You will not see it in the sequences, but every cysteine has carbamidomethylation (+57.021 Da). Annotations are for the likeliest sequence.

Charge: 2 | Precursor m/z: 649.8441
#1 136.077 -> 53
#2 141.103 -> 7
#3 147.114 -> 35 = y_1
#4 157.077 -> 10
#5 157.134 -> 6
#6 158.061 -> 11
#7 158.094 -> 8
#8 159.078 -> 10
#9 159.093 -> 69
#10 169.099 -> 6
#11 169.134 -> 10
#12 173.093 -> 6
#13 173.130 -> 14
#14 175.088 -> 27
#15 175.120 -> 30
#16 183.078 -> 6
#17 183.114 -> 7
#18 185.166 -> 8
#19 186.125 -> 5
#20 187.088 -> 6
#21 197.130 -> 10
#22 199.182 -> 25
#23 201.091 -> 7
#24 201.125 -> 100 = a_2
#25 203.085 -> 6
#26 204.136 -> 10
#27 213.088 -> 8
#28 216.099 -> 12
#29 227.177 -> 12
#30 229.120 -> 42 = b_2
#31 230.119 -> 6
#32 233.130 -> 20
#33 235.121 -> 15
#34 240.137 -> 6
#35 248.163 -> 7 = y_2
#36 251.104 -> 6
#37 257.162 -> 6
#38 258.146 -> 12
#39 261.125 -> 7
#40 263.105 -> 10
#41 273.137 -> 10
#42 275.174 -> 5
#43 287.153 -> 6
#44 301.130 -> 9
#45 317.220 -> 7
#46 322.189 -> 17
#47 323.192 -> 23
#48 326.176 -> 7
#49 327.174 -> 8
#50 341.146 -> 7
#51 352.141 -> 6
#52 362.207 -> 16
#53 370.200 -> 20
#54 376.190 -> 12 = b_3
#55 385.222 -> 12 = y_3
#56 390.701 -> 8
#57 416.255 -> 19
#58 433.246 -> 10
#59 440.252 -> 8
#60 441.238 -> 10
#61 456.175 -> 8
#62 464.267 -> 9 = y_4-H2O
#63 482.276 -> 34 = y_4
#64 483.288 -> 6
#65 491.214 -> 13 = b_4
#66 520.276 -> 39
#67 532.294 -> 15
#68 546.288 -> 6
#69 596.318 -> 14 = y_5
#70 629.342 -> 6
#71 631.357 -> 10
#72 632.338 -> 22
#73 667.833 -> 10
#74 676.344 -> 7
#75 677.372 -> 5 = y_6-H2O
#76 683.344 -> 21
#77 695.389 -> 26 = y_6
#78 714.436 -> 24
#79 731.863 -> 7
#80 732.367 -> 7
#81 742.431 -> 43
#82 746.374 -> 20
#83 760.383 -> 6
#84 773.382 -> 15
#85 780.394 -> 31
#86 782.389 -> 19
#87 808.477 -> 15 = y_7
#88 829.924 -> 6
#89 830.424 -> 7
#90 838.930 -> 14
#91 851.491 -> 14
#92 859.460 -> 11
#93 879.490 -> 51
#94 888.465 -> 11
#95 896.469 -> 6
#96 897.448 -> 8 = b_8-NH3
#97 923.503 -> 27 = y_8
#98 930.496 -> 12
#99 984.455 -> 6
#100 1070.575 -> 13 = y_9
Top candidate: DLFDIVNPHTK
Estimated confidence: almost certain
PTMs: none
Precursor error: +5.4 ppm
Intensity explained: 25%
Backbone bonds with an ion: 9 of 10
Organism: Bombyx mori
Observed mass: 1297.674 Da
Residues whose order the peaks leave open: D1-L2

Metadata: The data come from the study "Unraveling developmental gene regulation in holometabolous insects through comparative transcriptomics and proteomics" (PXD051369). The biological material was derived from Bombyx mori. Recorded for this sample: material: whole animal; time: egg, freshly laid (white); stage: egg. The proteins underwent trypsin digestion. Fragmentation by HCD; spectra measured on Orbitrap Exploris 480.